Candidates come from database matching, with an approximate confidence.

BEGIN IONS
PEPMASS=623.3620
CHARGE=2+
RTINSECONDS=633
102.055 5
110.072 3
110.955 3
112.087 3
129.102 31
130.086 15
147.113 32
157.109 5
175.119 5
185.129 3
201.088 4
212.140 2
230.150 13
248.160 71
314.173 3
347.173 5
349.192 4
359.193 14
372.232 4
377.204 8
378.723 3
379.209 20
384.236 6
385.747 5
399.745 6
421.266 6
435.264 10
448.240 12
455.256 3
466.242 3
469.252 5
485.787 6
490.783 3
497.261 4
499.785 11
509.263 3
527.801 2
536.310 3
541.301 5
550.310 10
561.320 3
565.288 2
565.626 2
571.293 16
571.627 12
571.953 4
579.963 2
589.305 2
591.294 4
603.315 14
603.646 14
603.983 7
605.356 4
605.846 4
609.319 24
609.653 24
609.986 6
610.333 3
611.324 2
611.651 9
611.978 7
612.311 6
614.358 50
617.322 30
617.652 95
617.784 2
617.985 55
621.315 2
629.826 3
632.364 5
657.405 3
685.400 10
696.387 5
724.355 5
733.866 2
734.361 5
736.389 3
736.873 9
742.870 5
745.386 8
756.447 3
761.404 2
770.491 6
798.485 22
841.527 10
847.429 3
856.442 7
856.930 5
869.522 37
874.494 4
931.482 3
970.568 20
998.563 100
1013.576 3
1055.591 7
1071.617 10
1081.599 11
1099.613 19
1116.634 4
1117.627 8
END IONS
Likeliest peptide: SKRLEALAETK (prob. 99%)
Mods: none | Formula: C53H96N16O18 | Calculated mass: 1244.7089 Da | Share of listed intensity explained: 52% | Cleavages seen: 8 of 10 | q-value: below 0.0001 | Protein match: Secretion protein HlyD family protein (Amuc_1382, B2UKT3) | Protein positions: 130-140 | Taxon: Akkermansia muciniphila
Identified fragments: 102.055 is imm(E) | 112.087 is imm(R-NH3) | 129.102 is y1-H2O | 130.086 is y1-NH3 | 147.113 is y1 | 185.129 is int AL | 201.088 is int EA | 230.150 is y2-H2O | 248.160 is y2 | 314.173 is int LEA | 359.193 is y3-H2O | 372.232 is b3 | 377.204 is y3 | 399.745 is b7²⁺ | 435.264 is b8²⁺ | 448.240 is y4 | 490.783 is b9-H2O²⁺ | 499.785 is b9²⁺ | 541.301 is b10-H2O²⁺ | 550.310 is b10²⁺ | 561.320 is y5 | 614.358 is b5 | 632.364 is y6 | 657.405 is a6 | 685.400 is b6 | 761.404 is y7 | 770.491 is a7 | 798.485 is b7 | 841.527 is a8 | 869.522 is b8 | 874.494 is y8 | 970.568 is a9 | 998.563 is b9 | 1071.617 is a10 | 1081.599 is b10-H2O | 1099.613 is b10

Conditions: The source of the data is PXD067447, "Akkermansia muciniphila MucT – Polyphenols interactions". Sample species: Akkermansia muciniphila ATCC BAA-835. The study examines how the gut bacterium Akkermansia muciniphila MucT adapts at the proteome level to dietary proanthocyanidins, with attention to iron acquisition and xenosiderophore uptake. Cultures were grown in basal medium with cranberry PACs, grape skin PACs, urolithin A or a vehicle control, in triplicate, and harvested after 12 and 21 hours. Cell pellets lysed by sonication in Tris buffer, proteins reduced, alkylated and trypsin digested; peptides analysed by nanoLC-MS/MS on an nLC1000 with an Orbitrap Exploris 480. Digestion of the proteins employed trypsin. Instrument = Orbitrap Exploris 480; fragmentation = HCD.